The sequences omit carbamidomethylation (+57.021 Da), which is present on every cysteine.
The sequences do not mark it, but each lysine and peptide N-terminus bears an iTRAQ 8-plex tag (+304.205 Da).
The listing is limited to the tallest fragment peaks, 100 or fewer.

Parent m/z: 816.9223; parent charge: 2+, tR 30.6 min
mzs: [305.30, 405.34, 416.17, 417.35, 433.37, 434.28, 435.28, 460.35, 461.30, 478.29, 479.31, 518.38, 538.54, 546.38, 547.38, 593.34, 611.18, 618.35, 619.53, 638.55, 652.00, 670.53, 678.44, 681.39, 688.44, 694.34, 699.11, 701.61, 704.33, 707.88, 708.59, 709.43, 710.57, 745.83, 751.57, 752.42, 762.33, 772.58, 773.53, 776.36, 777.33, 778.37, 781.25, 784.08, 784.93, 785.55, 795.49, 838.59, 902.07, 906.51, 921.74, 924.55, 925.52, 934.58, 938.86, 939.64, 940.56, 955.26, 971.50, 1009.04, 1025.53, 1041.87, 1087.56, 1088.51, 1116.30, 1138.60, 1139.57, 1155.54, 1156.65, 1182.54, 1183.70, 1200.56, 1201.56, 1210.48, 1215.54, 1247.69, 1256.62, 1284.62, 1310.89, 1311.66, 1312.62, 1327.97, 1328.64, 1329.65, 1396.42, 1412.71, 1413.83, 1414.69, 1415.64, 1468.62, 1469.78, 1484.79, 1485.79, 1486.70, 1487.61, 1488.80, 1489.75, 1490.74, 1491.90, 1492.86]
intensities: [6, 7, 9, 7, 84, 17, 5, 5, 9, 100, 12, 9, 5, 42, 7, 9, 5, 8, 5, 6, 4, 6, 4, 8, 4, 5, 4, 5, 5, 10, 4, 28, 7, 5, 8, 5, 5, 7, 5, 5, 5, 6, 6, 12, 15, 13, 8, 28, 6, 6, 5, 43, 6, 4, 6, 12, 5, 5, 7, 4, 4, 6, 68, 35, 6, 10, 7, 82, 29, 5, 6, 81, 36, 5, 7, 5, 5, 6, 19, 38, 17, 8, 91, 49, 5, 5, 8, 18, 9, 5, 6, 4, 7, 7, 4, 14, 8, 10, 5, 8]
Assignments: 405.34 = a1 | 433.37 = b1 | 434.28 = b1 iso1 | 460.35 = y4-H2O | 461.30 = y4-NH3 | 478.29 = y4 | 479.31 = y4 iso1 | 518.38 = a2 | 546.38 = b2 | 547.38 = b2 iso1 | 593.34 = y5 | 681.39 = a3 | 694.34 = y6 | 709.43 = b3 | 710.57 = b3 iso1 | 778.37 = y7-NH3 | 795.49 = y7 | 838.59 = b4 | 906.51 = y8-H2O | 924.55 = y8 | 925.52 = y8 iso1 | 939.64 = b5 | 940.56 = b5 iso1 | 1087.56 = y9 | 1088.51 = y9 iso1 | 1138.60 = b7-NH3 | 1139.57 = b7-NH3 iso1 | 1155.54 = b7 | 1156.65 = b7 iso1 | 1182.54 = y10-H2O | 1200.56 = y10 | 1201.56 = y10 iso1 | 1256.62 = b8
Rank 1: QLYETTDTTTR [confident, 99%]
Modifications: only the fixed ones
Calculated mass: 1631.8309 Da
Precursor mass error: -0.5 ppm
Matched intensity: 57%
Bond coverage: 8 of 10
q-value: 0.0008
Protein match: Exportin 7 (Xpo7, F1LQM9)

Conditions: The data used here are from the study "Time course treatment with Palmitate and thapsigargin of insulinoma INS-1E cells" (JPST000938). organism=Rattus rattus. Recorded for this sample: material: INS-1E insulinoma cells; strain: INS-1E. Proteolysis: trypsin. Mass spectrometer LTQ Orbitrap Velos, fragmentation CID. MS2 resolution: low (0.5 m/z tolerance).